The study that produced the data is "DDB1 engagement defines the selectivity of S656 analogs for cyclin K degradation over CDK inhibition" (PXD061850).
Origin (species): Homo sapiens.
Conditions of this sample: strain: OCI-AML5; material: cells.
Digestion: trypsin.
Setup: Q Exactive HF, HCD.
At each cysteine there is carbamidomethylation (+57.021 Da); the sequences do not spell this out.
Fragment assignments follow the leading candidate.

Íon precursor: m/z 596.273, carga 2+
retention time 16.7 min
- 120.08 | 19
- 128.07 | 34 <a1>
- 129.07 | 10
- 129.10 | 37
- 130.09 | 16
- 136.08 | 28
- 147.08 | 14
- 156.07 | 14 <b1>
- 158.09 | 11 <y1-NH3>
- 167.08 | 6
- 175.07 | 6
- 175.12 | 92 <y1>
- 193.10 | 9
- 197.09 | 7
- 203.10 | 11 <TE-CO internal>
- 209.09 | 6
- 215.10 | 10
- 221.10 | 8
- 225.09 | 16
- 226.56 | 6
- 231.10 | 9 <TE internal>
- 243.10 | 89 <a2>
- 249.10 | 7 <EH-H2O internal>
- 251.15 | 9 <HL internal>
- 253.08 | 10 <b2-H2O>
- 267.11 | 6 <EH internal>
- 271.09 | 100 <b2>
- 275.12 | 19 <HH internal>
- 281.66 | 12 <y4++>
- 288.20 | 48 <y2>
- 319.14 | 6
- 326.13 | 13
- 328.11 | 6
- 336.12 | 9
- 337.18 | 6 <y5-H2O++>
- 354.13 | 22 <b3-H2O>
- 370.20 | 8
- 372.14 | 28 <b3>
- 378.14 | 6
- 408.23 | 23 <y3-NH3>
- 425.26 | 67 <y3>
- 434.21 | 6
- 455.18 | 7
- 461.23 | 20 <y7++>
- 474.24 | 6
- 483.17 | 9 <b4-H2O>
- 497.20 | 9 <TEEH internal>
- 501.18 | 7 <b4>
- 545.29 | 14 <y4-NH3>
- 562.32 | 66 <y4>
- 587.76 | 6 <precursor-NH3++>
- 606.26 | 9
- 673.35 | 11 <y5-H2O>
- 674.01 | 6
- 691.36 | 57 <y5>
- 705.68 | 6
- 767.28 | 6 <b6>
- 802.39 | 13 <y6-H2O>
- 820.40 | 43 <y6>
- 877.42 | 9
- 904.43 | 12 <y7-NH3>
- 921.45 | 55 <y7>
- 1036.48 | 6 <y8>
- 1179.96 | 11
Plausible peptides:
* (+26.02)-EDTEEHHLR (probable)
Calculated monoisotopic mass: 1190.5316 Da | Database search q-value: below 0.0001 | Neutral mass: 1190.531 Da | Residues the ladder does not order: none